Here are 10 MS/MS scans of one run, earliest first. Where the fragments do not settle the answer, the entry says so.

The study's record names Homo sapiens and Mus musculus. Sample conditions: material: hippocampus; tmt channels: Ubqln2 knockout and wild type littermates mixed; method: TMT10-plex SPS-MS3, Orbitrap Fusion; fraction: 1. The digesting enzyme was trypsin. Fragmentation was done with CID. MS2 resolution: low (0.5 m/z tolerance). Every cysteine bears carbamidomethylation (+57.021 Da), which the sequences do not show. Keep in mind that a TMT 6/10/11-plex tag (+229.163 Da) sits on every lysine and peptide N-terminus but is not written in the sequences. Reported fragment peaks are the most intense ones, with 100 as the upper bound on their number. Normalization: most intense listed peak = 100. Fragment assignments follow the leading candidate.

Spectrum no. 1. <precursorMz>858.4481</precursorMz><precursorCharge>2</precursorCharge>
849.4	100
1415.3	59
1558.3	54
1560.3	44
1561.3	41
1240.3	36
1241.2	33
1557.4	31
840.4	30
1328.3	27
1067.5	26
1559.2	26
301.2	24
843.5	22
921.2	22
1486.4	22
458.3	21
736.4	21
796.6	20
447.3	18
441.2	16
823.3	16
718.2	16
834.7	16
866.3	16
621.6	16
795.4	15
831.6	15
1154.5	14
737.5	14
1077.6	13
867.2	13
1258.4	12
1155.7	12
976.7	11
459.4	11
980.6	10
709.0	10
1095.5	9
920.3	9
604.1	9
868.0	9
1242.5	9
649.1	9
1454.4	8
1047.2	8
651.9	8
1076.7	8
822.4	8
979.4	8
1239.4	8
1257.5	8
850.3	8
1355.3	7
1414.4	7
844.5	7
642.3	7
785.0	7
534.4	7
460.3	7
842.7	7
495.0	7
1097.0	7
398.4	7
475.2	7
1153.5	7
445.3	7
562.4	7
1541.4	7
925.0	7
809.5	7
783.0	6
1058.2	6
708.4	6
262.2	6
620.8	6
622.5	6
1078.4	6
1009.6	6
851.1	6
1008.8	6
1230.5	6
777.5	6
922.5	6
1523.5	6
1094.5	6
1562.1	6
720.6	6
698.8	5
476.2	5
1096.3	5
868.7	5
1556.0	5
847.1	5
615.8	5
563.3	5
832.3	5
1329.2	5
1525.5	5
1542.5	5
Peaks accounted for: 262.2 [y2 +SR], 458.3 [y4 +PV], 795.4 [y7 +SSY], 398.4 [y7++], 866.3 [y8 +A], 979.4 [y9 +I], 1153.5 [y11 +SS], 1240.3 [y12 +S], 620.8 [y12++], 301.2 [b1 +A], 475.2 [b3 +SS], 562.4 [b4 +S], 649.1 [b5 +S], 736.4 [b6 +S], 920.3 [b8 +IA], 1094.5 [b10 +SS], 1257.5 [b11 +Y], 441.2 [y4-NH3], 777.5 [y7-H2O], 718.2 [b6-H2O], 1076.7 [b10-H2O], 447.3 [a3], 534.4 [a4], 1241.2 [y12 isotope]
Best hit: ASSSSSIASSYPVSR selected as M+1, secure

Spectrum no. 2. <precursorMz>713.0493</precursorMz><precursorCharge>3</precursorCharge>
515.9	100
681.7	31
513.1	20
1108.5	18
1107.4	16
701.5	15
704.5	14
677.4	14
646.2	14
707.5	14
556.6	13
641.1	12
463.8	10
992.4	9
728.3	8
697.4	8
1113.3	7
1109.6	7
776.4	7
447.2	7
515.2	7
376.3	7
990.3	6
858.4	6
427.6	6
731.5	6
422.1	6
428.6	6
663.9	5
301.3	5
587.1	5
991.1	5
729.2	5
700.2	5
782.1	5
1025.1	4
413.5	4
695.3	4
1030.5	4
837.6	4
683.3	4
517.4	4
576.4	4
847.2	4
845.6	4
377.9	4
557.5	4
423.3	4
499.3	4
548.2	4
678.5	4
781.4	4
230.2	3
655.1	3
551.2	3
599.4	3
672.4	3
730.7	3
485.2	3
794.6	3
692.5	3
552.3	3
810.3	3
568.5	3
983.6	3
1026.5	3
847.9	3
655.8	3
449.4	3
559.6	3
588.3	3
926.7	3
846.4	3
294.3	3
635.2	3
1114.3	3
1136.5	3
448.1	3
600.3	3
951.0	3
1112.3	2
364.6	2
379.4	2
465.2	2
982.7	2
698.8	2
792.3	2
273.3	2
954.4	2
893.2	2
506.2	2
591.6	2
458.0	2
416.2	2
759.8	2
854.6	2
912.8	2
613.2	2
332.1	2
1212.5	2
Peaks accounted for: 551.2 [y4], 810.3 [y6 +QM], 854.6 [b4], 556.6 [b7++ +AVS], 513.1 [b6++ or y8++]
Best hit: KPAVAVSSQQMESCR selected as M+1, favoured; KPAVAVSSQ[+0.9840]QMESCR, outside chance; KPAVAVSSQQ[+0.9840]MESCR, outside chance

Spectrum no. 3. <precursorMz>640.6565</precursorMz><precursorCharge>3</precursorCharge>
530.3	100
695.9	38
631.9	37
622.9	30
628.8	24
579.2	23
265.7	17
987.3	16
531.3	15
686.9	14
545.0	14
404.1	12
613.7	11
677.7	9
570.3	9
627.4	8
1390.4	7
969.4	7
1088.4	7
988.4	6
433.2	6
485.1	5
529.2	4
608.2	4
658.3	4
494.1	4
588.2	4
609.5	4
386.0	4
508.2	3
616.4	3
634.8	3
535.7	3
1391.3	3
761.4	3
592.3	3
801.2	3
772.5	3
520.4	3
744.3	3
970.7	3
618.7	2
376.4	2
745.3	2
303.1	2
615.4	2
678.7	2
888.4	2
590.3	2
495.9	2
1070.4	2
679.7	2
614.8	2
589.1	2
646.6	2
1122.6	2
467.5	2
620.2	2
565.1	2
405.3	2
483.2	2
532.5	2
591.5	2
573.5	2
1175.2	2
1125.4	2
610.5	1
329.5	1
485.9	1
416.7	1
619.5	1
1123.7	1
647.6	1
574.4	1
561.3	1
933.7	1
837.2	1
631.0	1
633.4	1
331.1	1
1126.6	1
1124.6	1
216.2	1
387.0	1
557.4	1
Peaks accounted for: 433.2 [y2 +GK], 530.3 [y3 +P], 265.7 [y3++], 658.3 [y4 +Q], 801.2 [b5], 888.4 [b6 +S], 987.3 [b7 +V], 494.1 [b7++], 1088.4 [b8 +T], 545.0 [b8++], 588.2 [b9++ +S], 631.9 [b10++ +S], 1390.4 [b11 +Q], 695.9 [b11++], 744.3 [b12++ +P], 761.4 [y13-H3PO4++], 969.4 [b7-H2O], 485.1 [b7-H2O++], 1070.4 [b8-H2O], 495.9 [b8-H3PO4++], 535.7 [b8-H2O++], 579.2 [b9-H2O++], 622.9 [b10-H2O++], 686.9 [b11-H2O++], 404.1 [a2], 531.3 [y3 isotope], 988.4 [b7 isotope], 1391.3 [b11 isotope]
Best hit: AMS[+79.9663]TTSVTSSQPGK, uncertain; AMSTT[+79.9663]SVTSSQPGK, outside chance; AMST[+79.9663]TSVTSSQPGK, outside chance; AMSTTS[+79.9663]VTSSQPGK, outside chance

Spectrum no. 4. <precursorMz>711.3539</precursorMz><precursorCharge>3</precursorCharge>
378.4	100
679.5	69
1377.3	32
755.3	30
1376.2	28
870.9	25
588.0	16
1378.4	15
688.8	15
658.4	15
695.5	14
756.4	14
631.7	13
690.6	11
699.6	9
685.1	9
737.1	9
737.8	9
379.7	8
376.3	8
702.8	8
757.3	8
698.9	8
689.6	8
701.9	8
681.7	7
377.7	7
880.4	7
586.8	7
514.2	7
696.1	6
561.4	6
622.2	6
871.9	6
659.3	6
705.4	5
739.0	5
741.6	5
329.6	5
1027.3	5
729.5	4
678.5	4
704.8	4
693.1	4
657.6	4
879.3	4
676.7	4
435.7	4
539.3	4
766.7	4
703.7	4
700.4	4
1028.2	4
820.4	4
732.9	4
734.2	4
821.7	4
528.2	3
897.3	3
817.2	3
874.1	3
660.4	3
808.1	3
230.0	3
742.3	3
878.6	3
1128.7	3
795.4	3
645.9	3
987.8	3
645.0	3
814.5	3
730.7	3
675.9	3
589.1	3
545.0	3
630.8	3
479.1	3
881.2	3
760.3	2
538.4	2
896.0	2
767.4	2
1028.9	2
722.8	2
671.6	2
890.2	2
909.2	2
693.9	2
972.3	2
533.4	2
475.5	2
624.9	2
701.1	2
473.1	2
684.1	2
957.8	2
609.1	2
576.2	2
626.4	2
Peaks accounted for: 376.3 [y1 +K], 561.4 [y3 +GQ], 658.4 [y4 +P], 755.3 [y5 +P], 378.4 [y5++], 626.4 [y9++], 699.6 [y10++ +F], 880.4 [b6], 588.0 [b8++ +M[+15.9949]F], 631.7 [b9++ +S], 688.8 [b10++ +D], 679.5 [b10-H2O++], 659.3 [y4 isotope], 756.4 [y5 isotope]
Best hit: ESETGFM[+15.9949]FSDPPGQK selected as M+1, secure

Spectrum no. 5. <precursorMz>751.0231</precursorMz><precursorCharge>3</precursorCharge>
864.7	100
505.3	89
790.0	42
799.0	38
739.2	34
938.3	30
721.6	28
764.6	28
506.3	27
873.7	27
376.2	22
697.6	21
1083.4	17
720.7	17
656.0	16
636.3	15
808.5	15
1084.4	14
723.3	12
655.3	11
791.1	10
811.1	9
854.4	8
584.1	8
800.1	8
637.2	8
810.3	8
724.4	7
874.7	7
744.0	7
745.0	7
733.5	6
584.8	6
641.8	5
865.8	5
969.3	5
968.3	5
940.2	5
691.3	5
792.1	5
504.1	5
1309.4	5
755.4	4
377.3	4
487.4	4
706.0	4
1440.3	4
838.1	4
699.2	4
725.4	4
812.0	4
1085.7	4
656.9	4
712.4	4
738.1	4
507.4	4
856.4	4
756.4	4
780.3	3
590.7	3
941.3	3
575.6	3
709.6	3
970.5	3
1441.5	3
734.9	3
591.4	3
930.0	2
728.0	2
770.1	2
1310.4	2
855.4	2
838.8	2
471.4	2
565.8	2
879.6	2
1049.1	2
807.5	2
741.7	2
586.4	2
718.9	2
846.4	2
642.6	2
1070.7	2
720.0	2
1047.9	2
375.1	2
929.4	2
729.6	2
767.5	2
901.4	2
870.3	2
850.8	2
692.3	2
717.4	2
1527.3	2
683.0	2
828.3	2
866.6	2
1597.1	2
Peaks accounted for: 376.2 [y1 +K], 505.3 [y2 +E], 636.3 [y3 +M], 723.3 [y4 +S], 810.3 [y5 +S], 641.8 [y9++], 780.3 [y11++ +YN], 691.3 [b4], 854.4 [b5 +Y], 1083.4 [b7 +ND], 590.7 [b8++ +P], 655.3 [b9++ +E], 720.7 [b10++ +M], 764.6 [b11++ +S], 873.7 [b13++ +SM], 938.3 [b14++ +E], 799.0 [b12-H2O++], 864.7 [b13-H2O++], 377.3 [y1 isotope], 506.3 [y2 isotope], 637.2 [y3 isotope], 692.3 [b4 isotope], 724.4 [y4 isotope], 855.4 [b5 isotope], 1084.4 [b7 isotope]
Best hit: TSCLYNDPEMSSMEK selected as M+1, secure

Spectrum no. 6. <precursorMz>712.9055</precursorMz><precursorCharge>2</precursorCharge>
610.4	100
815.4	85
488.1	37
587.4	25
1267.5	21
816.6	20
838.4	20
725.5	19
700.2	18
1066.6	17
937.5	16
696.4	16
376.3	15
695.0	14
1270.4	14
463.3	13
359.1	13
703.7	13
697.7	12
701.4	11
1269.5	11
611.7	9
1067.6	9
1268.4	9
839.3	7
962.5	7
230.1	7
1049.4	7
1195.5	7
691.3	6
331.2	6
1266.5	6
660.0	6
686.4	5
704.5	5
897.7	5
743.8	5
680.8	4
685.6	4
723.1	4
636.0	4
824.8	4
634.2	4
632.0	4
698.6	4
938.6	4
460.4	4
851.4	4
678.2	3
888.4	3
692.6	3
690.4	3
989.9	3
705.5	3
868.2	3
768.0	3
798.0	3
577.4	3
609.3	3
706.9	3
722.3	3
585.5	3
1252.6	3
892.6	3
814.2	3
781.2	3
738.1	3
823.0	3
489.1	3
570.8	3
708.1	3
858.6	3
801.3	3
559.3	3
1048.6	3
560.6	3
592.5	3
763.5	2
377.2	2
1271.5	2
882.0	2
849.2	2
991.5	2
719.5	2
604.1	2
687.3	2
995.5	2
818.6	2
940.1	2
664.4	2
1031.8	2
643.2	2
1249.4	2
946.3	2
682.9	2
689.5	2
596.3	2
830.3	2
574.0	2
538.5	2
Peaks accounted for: 376.3 [y1 +K], 463.3 [y2 +S], 610.4 [y3 +F], 725.5 [y4 +D], 838.4 [y5 +I], 937.5 [y6 +V], 1066.6 [y7 +E], 359.1 [b1 +E], 488.1 [b2 +E], 587.4 [b3 +V], 700.2 [b4 +I], 815.4 [b5 +D], 962.5 [b6 +F], 1048.6 [y7-H2O], 331.2 [a1], 559.3 [a3], 703.7 [parent-H2O++], 377.2 [y1 isotope], 489.1 [b2 isotope], 816.6 [b5 isotope], 839.3 [y5 isotope], 938.6 [y6 isotope], 1067.6 [y7 isotope]
Best hit: EEVIDFSK, secure

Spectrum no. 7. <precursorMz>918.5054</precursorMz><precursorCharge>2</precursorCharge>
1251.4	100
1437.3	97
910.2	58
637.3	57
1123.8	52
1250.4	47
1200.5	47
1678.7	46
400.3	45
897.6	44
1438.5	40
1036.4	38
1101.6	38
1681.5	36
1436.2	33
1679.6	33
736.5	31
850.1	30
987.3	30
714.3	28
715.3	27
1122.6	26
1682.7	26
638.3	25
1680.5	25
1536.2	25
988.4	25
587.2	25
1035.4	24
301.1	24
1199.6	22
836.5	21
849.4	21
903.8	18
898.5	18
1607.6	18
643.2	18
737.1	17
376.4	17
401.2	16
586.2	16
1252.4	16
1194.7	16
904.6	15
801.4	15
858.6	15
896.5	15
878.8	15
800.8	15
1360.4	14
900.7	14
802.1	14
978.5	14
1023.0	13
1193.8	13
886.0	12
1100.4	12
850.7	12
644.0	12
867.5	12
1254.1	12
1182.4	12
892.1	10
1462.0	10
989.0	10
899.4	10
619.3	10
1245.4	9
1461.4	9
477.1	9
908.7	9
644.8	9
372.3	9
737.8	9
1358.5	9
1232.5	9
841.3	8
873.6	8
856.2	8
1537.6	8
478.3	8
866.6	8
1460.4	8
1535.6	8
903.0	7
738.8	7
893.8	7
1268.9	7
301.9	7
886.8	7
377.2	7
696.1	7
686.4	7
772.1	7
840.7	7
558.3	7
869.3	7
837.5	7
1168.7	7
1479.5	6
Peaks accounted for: 376.4 [y1 +K], 477.1 [y2 +T], 637.3 [y3 +C], 736.5 [y4 +V], 849.4 [y5 +L], 978.5 [y6 +E], 1035.4 [y7 +G], 1122.6 [y8 +S], 1193.8 [y9 +A], 1250.4 [y10 +G], 1535.6 [y12 +VW], 301.1 [b1 +A], 400.3 [b2 +V], 586.2 [b3 +W], 643.2 [b4 +G], 714.3 [b5 +A], 801.4 [b6 +S], 858.6 [b7 +G], 987.3 [b8 +E], 1100.4 [b9 +L], 1199.6 [b10 +V], 1460.4 [b12 +CT], 619.3 [y3-H2O], 1232.5 [y10-H2O], 372.3 [a2], 558.3 [a3], 686.4 [a5], 401.2 [b2 isotope], 638.3 [y3 isotope]
Best hit: AVWGASGELVCTK, secure

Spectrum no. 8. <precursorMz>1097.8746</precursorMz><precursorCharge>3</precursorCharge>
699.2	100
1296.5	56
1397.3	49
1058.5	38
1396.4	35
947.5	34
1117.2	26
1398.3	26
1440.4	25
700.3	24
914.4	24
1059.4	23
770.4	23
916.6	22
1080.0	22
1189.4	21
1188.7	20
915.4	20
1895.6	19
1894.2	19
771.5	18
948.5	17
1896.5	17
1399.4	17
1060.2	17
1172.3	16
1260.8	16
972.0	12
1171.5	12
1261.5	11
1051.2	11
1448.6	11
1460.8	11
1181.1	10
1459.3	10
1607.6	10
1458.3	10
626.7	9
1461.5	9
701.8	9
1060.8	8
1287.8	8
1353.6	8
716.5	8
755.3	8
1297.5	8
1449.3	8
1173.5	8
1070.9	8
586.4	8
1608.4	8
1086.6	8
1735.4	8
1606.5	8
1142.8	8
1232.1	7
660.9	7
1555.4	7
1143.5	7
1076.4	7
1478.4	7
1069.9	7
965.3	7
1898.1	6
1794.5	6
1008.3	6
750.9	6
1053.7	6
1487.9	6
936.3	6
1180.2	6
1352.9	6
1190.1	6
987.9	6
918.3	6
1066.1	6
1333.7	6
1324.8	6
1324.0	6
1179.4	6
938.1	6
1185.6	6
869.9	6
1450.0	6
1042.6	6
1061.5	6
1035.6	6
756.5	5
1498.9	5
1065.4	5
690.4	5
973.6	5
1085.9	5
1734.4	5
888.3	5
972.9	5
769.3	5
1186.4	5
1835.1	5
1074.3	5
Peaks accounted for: 755.3 [y4], 1058.5 [y7 +SSE], 1171.5 [y8 +I], 1396.4 [y10 +PQ], 699.2 [y10++], 1172.3 [b9], 947.5 [b16++], 1060.2 [b18++ +PQ], 1448.6 [b25-H2O++], 1173.5 [b9 isotope]
Best hit: Q[+0.9840]EVIAGSPCSSLM[+15.9949]EGTPQISSEESYK selected as M+2, uncertain; QEVIAGSPCSSLM[+15.9949]EGTPQISSEESYK selected as M+3, outside chance

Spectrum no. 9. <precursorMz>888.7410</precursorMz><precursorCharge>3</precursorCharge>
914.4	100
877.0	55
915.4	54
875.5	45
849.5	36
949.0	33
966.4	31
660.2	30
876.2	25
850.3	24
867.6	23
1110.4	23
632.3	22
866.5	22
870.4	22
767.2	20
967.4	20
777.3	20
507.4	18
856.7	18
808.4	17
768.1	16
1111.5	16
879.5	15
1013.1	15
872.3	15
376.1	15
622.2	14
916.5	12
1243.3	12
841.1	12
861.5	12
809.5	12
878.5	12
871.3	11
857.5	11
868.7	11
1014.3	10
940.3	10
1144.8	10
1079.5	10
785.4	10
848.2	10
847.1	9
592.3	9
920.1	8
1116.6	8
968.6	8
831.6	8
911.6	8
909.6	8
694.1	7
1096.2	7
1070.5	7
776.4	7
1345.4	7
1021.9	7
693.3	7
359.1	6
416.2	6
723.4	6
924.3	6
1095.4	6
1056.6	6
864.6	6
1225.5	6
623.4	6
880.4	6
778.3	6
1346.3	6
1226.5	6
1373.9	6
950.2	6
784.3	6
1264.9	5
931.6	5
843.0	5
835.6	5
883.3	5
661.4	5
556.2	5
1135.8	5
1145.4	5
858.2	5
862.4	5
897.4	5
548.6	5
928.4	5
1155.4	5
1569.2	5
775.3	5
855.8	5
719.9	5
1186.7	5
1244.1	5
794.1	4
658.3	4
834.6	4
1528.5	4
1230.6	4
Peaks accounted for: 376.1 [y1 +K], 507.4 [y2 +M], 622.2 [y3 +D], 693.3 [y4 +A], 808.4 [y5 +D], 966.4 [y7 +GT], 1095.4 [y8 +E], 719.9 [y11++ +DNN], 777.3 [y12++ +D], 875.5 [y14++ +PV], 949.0 [y15++ +F], 767.2 [b4], 914.4 [b5 +F], 1110.4 [b7 +PV], 1225.5 [b8 +D], 849.5 [b12++], 928.4 [b14++ +GT], 1144.8 [b18++], 866.5 [y14-H2O++], 897.4 [b5-NH3], 592.3 [a3], 809.5 [y5 isotope], 915.4 [b5 isotope], 967.4 [y7 isotope], 1111.5 [b7 isotope], 1226.5 [b8 isotope]
Best hit: M[+15.9949]NEFFPVDDNNEGTDADMK selected as M+1, probable; M[+15.9949]N[+0.9840]EFFPVDDNNEGTDADMK, outside chance

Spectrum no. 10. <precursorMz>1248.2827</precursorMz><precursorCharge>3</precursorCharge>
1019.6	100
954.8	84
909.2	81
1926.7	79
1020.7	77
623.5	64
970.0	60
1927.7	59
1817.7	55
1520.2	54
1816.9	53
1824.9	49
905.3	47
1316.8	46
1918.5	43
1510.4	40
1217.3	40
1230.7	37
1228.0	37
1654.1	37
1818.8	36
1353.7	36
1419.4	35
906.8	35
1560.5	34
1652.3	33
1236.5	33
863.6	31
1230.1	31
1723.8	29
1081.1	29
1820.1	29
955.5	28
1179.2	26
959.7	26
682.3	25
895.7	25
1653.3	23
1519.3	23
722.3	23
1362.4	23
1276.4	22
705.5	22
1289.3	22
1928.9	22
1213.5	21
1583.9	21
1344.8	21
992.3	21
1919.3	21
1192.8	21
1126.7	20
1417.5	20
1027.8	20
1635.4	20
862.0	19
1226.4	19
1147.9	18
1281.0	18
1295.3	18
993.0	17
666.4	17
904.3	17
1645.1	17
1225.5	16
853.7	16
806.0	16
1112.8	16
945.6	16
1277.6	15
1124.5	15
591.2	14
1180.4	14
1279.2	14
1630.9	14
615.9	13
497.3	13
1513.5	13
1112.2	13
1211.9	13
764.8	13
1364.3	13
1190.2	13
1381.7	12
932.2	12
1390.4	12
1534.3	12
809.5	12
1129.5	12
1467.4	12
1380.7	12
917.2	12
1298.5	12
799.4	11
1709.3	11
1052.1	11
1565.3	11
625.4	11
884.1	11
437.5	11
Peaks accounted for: 623.5 [y4], 722.3 [y5 +V], 1019.6 [y8 +PSL], 1816.9 [y15], 909.2 [y15++], 959.7 [y16++ +T], 1081.1 [y19++ +AAT], 1124.5 [y20++ +S], 1419.4 [y26++], 1519.3 [y28++ +SI], 705.5 [b5], 905.3 [b7 +SI], 992.3 [b8 +S], 1381.7 [b12], 1723.8 [b16], 1824.9 [b17 +T], 1112.2 [b21++], 1298.5 [b24++ +ENE], 1362.4 [b25++ +Q], 1560.5 [b29++], 954.8 [b18-H2O++], 1289.3 [b24-H2O++], 1020.7 [y8 isotope], 1817.7 [y15 isotope]
Best hit: AESTSSISSTNSLSAATTPTVENEQPSLVWFDR selected as M+1, secure